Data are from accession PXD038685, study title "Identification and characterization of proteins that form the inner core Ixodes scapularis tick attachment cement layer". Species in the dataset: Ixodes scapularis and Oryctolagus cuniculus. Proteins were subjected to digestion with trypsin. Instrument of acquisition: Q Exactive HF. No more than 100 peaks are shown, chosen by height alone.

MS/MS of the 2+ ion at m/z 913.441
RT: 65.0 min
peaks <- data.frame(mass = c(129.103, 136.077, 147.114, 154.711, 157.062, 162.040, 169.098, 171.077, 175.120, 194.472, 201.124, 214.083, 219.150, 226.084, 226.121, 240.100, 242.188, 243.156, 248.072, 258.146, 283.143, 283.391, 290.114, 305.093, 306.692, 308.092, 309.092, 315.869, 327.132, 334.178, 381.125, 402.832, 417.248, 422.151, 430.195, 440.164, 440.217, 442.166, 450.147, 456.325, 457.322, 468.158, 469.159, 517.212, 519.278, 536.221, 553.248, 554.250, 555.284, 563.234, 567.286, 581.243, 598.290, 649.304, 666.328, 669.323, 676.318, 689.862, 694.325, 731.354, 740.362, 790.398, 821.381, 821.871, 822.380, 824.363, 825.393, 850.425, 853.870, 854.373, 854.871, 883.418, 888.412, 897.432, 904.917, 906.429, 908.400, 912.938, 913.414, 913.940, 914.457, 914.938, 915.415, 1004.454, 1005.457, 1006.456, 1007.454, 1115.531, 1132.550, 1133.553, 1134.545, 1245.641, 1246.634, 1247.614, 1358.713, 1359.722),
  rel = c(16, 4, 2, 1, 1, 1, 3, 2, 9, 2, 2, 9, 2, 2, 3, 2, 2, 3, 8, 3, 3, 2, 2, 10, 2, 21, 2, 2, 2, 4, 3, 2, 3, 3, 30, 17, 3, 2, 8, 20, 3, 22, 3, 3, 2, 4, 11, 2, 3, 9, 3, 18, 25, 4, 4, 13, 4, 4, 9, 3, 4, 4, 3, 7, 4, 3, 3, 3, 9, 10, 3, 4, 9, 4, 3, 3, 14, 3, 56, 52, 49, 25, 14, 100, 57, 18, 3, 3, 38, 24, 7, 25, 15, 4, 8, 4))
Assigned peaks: y(1) (175.120); y(3) (417.248); y(8) (1004.454); y(9) (1132.550); y(10) (1245.641); y(11) (1358.713); b(2) (248.072); b(3) (305.093); b(4) (468.158); b(5) (581.243); b(6) (694.325); y(9)-NH3 (1115.531); b(4)-H2O (450.147); b(5)-H2O (563.234); b(6)-H2O (676.318); a(4) (440.164); a(5) (553.248); a(6) (666.328); prec-NH3²⁺ (904.917); internal IK (242.188); internal GYI (334.178); internal C(cam)GY (381.125); internal NC(cam)EL (517.212); Y immonium (136.077); b(4)+i (469.159); a(5)+i (554.250); y(8)+i (1005.457); y(8)+2i (1006.456); y(8)+3i (1007.454); y(9)+i (1133.553); y(10)+i (1246.634); y(11)+i (1359.722)
Call: SC(cam)GYIIKPSNC(cam)ELER
Reliability: very strong
Close rivals: -
Modifications: carbamidomethylation on C2 and carbamidomethylation on C11
Elemental formula: C76H124N22O26S2
Calculated monoisotopic mass: 1824.8499 Da
Share of listed intensity explained: 47%
Bond coverage: 8 of 14
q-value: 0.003